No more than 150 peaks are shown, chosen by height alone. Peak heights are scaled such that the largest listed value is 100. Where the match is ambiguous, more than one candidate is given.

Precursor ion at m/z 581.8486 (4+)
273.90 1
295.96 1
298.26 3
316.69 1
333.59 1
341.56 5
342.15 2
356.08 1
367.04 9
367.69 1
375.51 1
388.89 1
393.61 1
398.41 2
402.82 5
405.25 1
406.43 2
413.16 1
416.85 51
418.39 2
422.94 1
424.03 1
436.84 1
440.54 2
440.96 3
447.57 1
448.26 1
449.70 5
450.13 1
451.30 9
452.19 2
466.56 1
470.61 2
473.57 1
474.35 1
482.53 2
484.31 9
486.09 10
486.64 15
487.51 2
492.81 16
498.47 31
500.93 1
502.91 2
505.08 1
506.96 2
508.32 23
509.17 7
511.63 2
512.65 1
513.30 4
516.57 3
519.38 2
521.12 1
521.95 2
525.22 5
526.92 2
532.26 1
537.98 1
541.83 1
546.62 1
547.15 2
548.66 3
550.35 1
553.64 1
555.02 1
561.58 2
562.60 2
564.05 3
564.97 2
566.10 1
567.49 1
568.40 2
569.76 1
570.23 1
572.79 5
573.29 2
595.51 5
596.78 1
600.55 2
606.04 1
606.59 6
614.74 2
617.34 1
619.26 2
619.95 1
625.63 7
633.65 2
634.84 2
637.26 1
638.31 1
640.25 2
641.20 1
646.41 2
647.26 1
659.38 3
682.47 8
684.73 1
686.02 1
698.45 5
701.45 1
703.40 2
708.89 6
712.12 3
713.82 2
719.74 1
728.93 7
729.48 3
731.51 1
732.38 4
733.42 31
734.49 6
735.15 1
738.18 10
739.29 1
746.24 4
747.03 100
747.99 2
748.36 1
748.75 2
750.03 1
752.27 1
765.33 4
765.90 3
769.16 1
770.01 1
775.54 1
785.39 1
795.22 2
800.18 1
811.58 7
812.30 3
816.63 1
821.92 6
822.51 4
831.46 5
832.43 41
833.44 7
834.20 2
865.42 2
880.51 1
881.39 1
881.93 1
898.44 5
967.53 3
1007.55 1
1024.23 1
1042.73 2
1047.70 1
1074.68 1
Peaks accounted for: 416.85 b5++, 451.30 y1, 452.19 y1 iso1, 508.32 y2, 509.17 y2 iso1, 519.38 a2, 595.51 y3, 682.47 y4, 698.45 y10++, 708.89 b10++, 733.42 b4, 734.49 b4 iso1, 738.18 y11-H2O++, 747.03 y11++, 832.43 b5, 833.44 b5 iso1
Call: [+304.2071]-IEEGVPQFLVLISSGK[+304.2071] (very high)
Monoisotopic mass: 2323.3648 Da
Precursor mass error: +0.2 ppm
Bond coverage: 8 of 15
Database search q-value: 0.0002
Protein match: Collagen alpha-3(VI) chain (Col6a3, E9PWQ3)
Residues the ladder does not order: I1-G4, Q7-V10

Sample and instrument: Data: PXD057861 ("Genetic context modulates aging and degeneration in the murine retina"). The origin of the sample is Mus musculus. Sample details: material: retina; mixed conditions: nine mouse strains at 4, 12 and 18 months, both sexes, plus pooled carrier channel. The proteins were cleaved with trypsin. For these measurements the instrument was Orbitrap Eclipse and fragmentation was done by CID. Fragment masses are of low resolution, good to about 0.5 m/z.